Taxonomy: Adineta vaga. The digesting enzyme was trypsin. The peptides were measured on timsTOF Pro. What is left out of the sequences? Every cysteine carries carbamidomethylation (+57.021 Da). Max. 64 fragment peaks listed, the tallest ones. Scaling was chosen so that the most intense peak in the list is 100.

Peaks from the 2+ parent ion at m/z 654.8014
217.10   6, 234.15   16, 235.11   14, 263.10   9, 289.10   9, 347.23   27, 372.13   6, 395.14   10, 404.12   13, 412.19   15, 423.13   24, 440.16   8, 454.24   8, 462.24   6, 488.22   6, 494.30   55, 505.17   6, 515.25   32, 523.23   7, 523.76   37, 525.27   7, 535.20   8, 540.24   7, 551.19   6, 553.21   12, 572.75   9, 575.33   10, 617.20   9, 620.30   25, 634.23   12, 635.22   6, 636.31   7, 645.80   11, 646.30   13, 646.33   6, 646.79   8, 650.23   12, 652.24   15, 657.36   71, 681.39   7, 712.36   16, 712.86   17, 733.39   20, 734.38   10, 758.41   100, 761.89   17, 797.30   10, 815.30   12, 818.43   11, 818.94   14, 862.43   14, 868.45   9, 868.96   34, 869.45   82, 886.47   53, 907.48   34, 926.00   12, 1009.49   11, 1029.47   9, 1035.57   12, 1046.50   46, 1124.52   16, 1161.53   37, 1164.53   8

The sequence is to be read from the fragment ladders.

Precursor (2+) at m/z 654.8014: neutral mass 1307.588 Da.

y series from the C-terminal end, starting value H2O + H+ (19.018):
y2 234.15: +215.13 = possibly K + S (order not shown)
y3 347.23: +113.08 = L/I
y4 494.30: +147.07 = F
y5 657.36: +163.06 = Y
y6 758.41: +101.05 = T
y7 886.47: +128.06 = Q
y8 1046.50: +160.03 = C(+57.02)
y9 1161.53: +115.03 = D
From the last y ion up to MH+: 147.07 = F

The b series is read from the N-terminus and starts from a proton (1.007):
b2 263.10: +262.09 = possibly D + F, or M + M (order not shown)
b3 423.13: +160.03 = C(+57.02)
b4 551.19: +128.06 = Q
b5 652.24: +101.05 = T
b6 815.30: +163.06 = Y

The steps fix FDCQTYFL<215.13>, where a mass stands for residues that they leave open. L stands for leucine or isoleucine, which have the same mass.

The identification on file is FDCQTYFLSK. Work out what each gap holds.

SK weighs 215.127, for the gap of 215.13.
Its calculated mass is 1307.586 Da, and the precursor gives 1307.588.

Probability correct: 99%
Labelled peaks: {"234.15": "y2", "235.11": "a2", "263.10": "b2", "289.10": "int(CQ)", "347.23": "y3", "395.14": "a3", "404.12": "int(DCQ)", "412.19": "int(TYF)", "423.13": "b3", "494.30": "y4", "505.17": "int(DCQT)", "515.25": "y8-NH3++", "523.76": "y8++", "540.24": "int(QTYF)", "551.19": "b4", "553.21": "int(CQTY)", "572.75": "y9-NH3++", "634.23": "b5-H2O", "635.22": "b5-NH3", "645.80": "precursor-H2O++", "646.30": "precursor-H2O++ isotope", "652.24": "b5", "657.36": "y5", "758.41": "y6", "797.30": "b6-H2O", "815.30": "b6", "868.45": "y7-H2O", "886.47": "y7", "1029.47": "y8-NH3", "1046.50": "y8", "1161.53": "y9"}